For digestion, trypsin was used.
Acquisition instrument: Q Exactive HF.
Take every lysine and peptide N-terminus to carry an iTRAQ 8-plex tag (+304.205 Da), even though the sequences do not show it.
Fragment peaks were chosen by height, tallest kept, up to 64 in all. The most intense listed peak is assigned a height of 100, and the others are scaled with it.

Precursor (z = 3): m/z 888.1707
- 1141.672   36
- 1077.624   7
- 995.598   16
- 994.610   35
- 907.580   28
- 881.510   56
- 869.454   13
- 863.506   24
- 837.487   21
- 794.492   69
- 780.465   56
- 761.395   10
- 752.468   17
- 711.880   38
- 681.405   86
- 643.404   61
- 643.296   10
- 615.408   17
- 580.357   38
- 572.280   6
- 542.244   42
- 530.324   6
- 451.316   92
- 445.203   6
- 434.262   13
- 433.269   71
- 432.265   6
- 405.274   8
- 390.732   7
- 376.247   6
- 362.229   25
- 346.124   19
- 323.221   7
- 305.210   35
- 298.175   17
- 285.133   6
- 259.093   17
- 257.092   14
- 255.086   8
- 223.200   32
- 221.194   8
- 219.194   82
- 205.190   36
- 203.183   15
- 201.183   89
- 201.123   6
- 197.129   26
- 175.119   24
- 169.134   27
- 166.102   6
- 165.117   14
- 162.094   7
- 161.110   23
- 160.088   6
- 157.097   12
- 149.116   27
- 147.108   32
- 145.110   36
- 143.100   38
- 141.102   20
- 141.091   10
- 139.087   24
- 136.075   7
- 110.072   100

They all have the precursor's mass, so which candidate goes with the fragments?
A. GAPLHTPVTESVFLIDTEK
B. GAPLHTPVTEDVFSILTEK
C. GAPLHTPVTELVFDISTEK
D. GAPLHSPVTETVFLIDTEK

Select B (GAPLHTPVTEDVFSILTEK). Matched ions (b and y): 11 for A, 16 for B, 11 for C and 10 for D.

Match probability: 99%
Peaks accounted for: 110.072 -> imm H, 451.316 -> y1, 681.405 -> y3, 433.269 -> b2, 794.492 -> y4, 643.404 -> b4, 780.465 -> b5, 881.510 -> b6, 542.244 -> int. PVTED, 580.357 -> y2, 711.880 -> b11++, 1141.672 -> y7, 305.210 -> tag ion, 994.610 -> y6, 907.580 -> y5, 169.134 -> int. PV-CO, 197.129 -> int. PV, 362.229 -> b1, 863.506 -> b6-H2O, 346.124 -> int. TED, 615.408 -> a4, 298.175 -> int. TPV, 752.468 -> a5, 869.454 -> b14-H2O++, 405.274 -> a2, 390.732 -> b5++, 1077.624 -> b8, 201.123 -> int. VT, 530.324 -> b3